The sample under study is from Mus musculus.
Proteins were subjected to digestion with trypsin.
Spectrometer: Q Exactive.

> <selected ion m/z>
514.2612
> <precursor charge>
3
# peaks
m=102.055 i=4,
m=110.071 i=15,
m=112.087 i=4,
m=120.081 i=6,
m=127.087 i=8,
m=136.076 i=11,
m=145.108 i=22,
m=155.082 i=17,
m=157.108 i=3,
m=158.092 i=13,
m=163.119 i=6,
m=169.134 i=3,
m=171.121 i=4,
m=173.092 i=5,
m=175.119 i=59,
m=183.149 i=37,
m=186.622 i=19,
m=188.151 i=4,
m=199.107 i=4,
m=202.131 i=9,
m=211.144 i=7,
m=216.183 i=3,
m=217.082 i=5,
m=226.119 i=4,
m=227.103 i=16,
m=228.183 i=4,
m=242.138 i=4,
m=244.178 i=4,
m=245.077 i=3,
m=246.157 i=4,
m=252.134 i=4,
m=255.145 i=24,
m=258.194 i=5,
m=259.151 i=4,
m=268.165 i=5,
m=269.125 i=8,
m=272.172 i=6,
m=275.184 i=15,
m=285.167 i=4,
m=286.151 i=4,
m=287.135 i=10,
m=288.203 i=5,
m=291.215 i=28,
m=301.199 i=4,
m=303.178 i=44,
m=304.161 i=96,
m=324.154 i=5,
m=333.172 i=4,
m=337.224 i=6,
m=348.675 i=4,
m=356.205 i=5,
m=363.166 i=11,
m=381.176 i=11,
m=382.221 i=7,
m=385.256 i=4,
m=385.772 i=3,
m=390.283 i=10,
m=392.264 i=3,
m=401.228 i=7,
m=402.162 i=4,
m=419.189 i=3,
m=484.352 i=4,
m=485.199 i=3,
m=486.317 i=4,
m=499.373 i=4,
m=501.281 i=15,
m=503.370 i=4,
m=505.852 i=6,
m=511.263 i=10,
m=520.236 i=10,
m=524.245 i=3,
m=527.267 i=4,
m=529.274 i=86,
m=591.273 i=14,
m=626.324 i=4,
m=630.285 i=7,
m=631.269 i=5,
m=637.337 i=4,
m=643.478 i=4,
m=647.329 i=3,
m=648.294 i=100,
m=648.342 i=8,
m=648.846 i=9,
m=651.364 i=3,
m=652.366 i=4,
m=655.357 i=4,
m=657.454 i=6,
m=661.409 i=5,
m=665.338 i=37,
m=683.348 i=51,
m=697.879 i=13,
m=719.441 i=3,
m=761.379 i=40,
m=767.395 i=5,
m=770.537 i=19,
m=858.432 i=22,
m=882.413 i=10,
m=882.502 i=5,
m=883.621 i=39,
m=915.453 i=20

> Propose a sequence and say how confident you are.
(+144.10)-GTPEPGPLGATDER [0.99]

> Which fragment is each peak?
102.06 [Imm-E]; 112.09 [Imm-R-17]; 127.09 [PG-28 internal]; 145.11 [tag ion]; 155.08 [PG internal]; 157.11 [y1-18]; 158.09 [y1-17]; 173.09 [AT internal]; 175.12 [y1]; 183.15 [PL-28 internal]; 199.11 [TP internal]; 202.13 [b1]; 211.14 [PL internal]; 217.08 [TD internal]; 227.10 [PE internal]; 245.08 [DE internal]; 252.13 [PGP internal]; 268.17 [GPL internal]; 275.18 [a2]; 285.17 [b2-18]; 286.15 [y2-18]; 287.14 [y2-17]; 303.18 [b2]; 304.16 [y2]; 324.15 [PEP internal]; 381.18 [PEPG internal]; 382.22 [b3-18]; 402.16 [y3-17]; 419.19 [y3]; 501.28 [a4]; 511.26 [b4-18]; 520.24 [y4]; 529.27 [b4]; 591.27 [y5]; 626.32 [b5]; 630.29 [y6-18]; 631.27 [y6-17]; 648.29 [y6]; 655.36 [a6]; 665.34 [b6-18]; 683.35 [b6]; 761.38 [y7]; 858.43 [y8]; 915.45 [y9]

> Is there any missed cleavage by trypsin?
It has none.

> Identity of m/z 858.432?
The ion y8 accounts for m/z 858.432: the last 8 residues (PLGATDER), charge 1+.